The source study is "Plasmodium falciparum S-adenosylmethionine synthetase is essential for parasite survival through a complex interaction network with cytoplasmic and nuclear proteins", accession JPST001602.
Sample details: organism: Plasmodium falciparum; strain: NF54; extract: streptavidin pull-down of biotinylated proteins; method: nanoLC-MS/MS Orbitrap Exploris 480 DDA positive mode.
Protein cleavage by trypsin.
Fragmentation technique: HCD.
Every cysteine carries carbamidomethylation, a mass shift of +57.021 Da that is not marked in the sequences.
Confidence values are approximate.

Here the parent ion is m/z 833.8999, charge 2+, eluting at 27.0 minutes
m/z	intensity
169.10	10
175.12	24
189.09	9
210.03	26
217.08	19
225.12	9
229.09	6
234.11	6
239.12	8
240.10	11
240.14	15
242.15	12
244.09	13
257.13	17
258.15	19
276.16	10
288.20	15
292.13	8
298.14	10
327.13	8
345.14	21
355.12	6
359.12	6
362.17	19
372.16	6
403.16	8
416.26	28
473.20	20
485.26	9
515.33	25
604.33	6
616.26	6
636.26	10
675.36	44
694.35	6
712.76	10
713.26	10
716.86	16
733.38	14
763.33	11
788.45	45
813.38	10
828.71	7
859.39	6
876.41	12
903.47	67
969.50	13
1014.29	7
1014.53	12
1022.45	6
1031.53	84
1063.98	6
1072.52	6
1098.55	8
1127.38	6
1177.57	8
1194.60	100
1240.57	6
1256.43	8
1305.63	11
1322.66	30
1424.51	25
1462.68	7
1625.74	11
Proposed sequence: TDQQYQDLCVQLR 99%
Mods: only the fixed ones | Calculated monoisotopic mass: 1665.7781 Da | Error: +4.3 ppm | Observed mass: 1665.785 Da
Fragment annotation: {"y1": 175.12, "a2": 189.09, "b2": 217.08, "int QL": 242.15, "int DQ": 244.09, "int QQ": 257.13, "y2": 288.20, "int QY": 292.13, "b3-H2O": 327.13, "b3": 345.14, "int DQQ": 372.16, "y3": 416.26, "b4": 473.20, "y4": 515.33, "b5": 636.26, "y5": 675.36, "y11-H2O++": 716.86, "y6": 788.45, "y7": 903.47, "y8": 1031.53, "y9-NH3": 1177.57, "y9": 1194.60, "y10-NH3": 1305.63, "y10": 1322.66}
Probably co-isolated: KEDENFIYSNYEHVETQVEK (3+, m/z 834.39): b2 258.15, y2 276.16, y5 604.33, b5 616.26, y6 733.38, b6 763.33, b7 876.41, y8 969.50, y9 1098.55, y12 1462.68